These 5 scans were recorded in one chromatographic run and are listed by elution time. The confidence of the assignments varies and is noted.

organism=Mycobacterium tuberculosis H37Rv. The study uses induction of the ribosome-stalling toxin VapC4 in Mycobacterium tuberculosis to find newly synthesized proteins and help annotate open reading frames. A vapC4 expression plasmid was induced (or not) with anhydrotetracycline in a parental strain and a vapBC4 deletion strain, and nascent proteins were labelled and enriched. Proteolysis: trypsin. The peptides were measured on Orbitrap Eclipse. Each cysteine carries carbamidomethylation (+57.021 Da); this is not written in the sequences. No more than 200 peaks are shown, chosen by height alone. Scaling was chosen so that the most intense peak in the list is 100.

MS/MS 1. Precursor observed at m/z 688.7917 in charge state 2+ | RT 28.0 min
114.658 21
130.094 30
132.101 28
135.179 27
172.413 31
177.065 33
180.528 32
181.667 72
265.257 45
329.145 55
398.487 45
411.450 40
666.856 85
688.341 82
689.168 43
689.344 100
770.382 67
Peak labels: 770.382 is y6
Candidate: DEGSM(+15.99)AHTDELR
P(correct): 60%

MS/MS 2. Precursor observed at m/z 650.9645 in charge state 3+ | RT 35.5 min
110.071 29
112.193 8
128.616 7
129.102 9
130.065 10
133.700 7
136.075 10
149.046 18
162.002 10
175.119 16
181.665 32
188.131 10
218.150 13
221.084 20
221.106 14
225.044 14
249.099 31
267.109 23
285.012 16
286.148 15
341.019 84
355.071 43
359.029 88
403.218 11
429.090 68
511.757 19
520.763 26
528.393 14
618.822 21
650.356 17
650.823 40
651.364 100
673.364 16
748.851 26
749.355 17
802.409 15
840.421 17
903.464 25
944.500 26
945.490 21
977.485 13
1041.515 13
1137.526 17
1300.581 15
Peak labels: 218.150 is y2, 840.421 is y8, 977.485 is y9, 1137.526 is y10, 1300.581 is y11, 748.851 is y13^2+, 267.109 is b2, 129.102 is y1-H2O, 249.099 is b2-H2O, 110.071 is immonium H, 136.075 is immonium Y, 749.355 is y13^2+ iso1
Candidate: EHSTPVYCHAEEVGHAK
P(correct): 90%
Intensity explained: 21%
Bonds covered: 7 of 16
Protein match: Beta lactamase like protein (Rv0406c, O86336)
Position in protein: 100-116
Taxon: Mycobacterium tuberculosis
Order not shown by the fragments: E1-H2, S3-T4, P5-V6, A10-H15, A16-K17

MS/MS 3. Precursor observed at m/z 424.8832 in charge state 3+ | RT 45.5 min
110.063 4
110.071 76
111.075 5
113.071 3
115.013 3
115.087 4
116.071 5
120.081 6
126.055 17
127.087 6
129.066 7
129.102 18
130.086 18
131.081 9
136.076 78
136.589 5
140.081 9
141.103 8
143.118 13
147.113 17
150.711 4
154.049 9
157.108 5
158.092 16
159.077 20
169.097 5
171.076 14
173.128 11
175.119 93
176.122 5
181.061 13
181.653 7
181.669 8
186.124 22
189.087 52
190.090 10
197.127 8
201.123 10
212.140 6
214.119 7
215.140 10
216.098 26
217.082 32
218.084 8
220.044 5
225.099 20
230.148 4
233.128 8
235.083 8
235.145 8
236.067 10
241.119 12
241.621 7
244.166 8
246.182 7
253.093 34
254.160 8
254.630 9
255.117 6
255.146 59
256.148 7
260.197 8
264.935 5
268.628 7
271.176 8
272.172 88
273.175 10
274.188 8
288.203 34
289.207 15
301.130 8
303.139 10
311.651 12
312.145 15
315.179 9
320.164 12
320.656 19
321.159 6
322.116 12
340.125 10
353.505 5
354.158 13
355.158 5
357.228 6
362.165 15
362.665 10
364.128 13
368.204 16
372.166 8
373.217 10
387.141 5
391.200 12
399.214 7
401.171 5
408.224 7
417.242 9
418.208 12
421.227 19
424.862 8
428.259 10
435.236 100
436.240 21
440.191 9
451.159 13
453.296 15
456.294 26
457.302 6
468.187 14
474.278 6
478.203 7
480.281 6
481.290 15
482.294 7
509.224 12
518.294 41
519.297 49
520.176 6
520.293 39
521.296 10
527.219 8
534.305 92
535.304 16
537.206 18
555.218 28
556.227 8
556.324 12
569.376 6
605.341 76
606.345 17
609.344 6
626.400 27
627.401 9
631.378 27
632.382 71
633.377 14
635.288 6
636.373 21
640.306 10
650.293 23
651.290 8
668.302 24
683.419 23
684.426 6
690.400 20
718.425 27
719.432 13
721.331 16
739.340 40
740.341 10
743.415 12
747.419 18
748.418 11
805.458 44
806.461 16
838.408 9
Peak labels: 175.119 is y1, 272.172 is y2, 136.589 is y2^2+, 435.236 is y3, 534.305 is y4, 605.341 is y5, 718.425 is y6, 805.458 is y7, 216.098 is b2, 468.187 is b4, 555.218 is b5, 668.302 is b6, 739.340 is b7, 838.408 is b8, 157.108 is y1-H2O, 158.092 is y1-NH3, 254.160 is y2-H2O, 255.146 is y2-NH3, 418.208 is y3-NH3, 451.159 is b4-NH3, 537.206 is b5-H2O, 650.293 is b6-H2O, 721.331 is b7-H2O, 440.191 is a4, 527.219 is a5, 640.306 is a6, 173.128 is int. SL-CO, 201.123 is int. SL, 225.099 is int. HS, 253.093 is int. DH, 322.116 is int. DHS-H2O, 340.125 is int. DHS, 110.071 is immonium H, 136.076 is immonium Y, 111.075 is immonium H iso1, 176.122 is y1 iso1, 256.148 is y2-NH3 iso1, 273.175 is y2 iso1, 436.240 is y3 iso1, 535.304 is y4 iso1, 606.345 is y5 iso1, 719.432 is y6 iso1, 740.341 is b7 iso1, 806.461 is y7 iso1
Candidate: SQDHSLAVYPR
P(correct): 99%
Intensity explained: 47%
Bonds covered: 8 of 10
Protein match: Transcriptional regulator MraZ (mraZ, P9WJN9)
Position in protein: 35-45
Taxon: Mycobacterium tuberculosis
Order not shown by the fragments: S1-Q2, D3-H4

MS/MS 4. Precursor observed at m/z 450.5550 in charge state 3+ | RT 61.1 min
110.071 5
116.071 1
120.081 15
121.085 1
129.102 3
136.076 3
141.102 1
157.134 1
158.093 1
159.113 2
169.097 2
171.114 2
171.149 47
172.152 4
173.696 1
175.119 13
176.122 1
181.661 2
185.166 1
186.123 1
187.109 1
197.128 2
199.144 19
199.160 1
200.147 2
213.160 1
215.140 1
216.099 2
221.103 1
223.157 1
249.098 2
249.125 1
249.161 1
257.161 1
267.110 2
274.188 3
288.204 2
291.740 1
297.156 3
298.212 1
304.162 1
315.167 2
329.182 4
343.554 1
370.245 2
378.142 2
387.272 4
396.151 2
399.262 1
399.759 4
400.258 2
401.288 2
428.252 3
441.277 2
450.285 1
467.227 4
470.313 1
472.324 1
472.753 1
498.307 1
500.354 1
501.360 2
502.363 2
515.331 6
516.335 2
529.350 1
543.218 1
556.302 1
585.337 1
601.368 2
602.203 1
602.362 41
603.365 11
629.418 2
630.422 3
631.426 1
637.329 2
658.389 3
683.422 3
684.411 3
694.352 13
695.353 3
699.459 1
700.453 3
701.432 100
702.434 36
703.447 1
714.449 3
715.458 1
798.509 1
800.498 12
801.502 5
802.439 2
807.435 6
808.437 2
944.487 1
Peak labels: 175.119 is y1, 304.162 is y2, 467.227 is y3, 637.329 is y5, 694.352 is y6, 807.435 is y7, 944.487 is y8, 472.753 is y8^2+, 543.218 is b4, 158.093 is y1-NH3, 249.125 is a2, 110.071 is immonium H, 120.081 is immonium F, 136.076 is immonium Y, 121.085 is immonium F iso1, 176.122 is y1 iso1, 695.353 is y6 iso1, 808.437 is y7 iso1
Candidate: FEEHLGGIYER
P(correct): 99%
Intensity explained: 16%
Bonds covered: 7 of 10
Protein match: Probable transcriptional regulator (Rv1534, O08377)
Position in protein: 133-143
Taxon: Mycobacterium tuberculosis
Order not shown by the fragments: F1-E3, G7-I8
Further peaks fit a co-eluting peptide: VVVSQLVR (2+, m/z 450.29): 199.144 is b2, 274.188 is y2, 298.212 is b3, 387.272 is y3, 515.331 is y4, 602.362 is y5, 701.432 is y6, 800.498 is y7

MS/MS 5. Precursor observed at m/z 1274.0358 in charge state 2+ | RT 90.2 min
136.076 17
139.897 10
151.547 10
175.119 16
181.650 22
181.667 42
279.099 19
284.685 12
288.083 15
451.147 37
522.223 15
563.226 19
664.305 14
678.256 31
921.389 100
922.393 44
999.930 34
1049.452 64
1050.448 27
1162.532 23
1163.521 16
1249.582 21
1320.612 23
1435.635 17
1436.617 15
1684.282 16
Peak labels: 175.119 is y1, 664.305 is y5, 921.389 is y7, 1049.452 is y9, 1162.532 is y10, 1249.582 is y11, 1320.612 is y12, 1435.635 is y13, 279.099 is b2, 451.147 is b4, 288.083 is int. DGD, 563.226 is int. PGMNY, 678.256 is int. PGMNYD, 136.076 is immonium Y, 922.393 is y7 iso1, 1050.448 is y9 iso1
Candidate: YDGDVPGMNYDASLGAPCSSWER
P(correct): 90%
Intensity explained: 72%
Bonds covered: 10 of 22
Protein match: Conserved protein (Rv1891, O07741)
Position in protein: 29-51
Taxon: Mycobacterium tuberculosis
Order not shown by the fragments: Y1-D2, G3-D4, V5-Y10, G15-A16, P17-C18, S19-E22